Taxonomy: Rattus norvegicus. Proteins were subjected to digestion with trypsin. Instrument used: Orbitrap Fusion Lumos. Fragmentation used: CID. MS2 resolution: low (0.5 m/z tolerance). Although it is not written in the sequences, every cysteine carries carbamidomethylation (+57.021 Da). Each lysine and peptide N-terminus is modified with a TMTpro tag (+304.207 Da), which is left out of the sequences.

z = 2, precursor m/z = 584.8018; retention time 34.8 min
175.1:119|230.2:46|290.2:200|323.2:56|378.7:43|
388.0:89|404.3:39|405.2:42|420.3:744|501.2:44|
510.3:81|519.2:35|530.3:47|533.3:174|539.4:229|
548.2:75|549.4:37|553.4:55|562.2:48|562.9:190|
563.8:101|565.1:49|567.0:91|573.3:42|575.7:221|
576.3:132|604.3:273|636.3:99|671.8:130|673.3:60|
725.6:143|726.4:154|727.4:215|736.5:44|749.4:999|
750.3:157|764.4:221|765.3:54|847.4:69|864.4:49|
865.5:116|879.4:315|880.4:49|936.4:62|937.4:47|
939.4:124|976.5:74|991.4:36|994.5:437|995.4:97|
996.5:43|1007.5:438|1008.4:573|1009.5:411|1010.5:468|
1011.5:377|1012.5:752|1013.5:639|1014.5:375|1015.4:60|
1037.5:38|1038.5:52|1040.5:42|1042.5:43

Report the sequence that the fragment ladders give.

The precursor ion at m/z 584.8018 carries charge 2+, so its neutral mass is 1167.589 Da.

Reading the y ions from the C-terminus, with water plus a proton (19.018) as the start:
y1 175.1: +156.1 = R
y3 405.2: +230.1 = a gap that may be D + D, or E + T, or M + V (this step gives no order)
y5 636.3: +231.1 = a gap that may be A + C(+57.02) (this step gives no order)
y6 749.4: +113.1 = L/I
MH+ exceeds the last y ion by 419.2, corresponding to D with the terminal +304.21

b ions: N-terminus first, starting mass one proton (1.007):
b1 420.3: +419.3 = D with the terminal +304.21
b2 533.3: +113.0 = L/I
b3 604.3: +71.0 = A
b4 764.4: +160.1 = C(+57.02)
b5 865.5: +101.1 = T
b6 994.5: +129.0 = E
Last b ion to MH+ minus water: 156.1 = R

Match = DIACTER, mass (calc.) = 1167.588 Da. The ladders do not distinguish L from I.

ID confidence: 0.99
Fragment annotation: 749.4 -> y(6), 420.3 -> b(1), 994.5 -> b(6), 604.3 -> b(3), 764.4 -> b(4), 575.7 -> prec-H2O^2, 533.3 -> b(2), 750.3 -> y(6)+i, 175.1 -> y(1), 865.5 -> b(5), 636.3 -> y(5), 995.4 -> b(6)+i, 548.2 -> y(4)-NH3, 976.5 -> b(6)-H2O, 847.4 -> b(5)-H2O, 765.3 -> b(4)+i, 736.5 -> a(4), 405.2 -> y(3)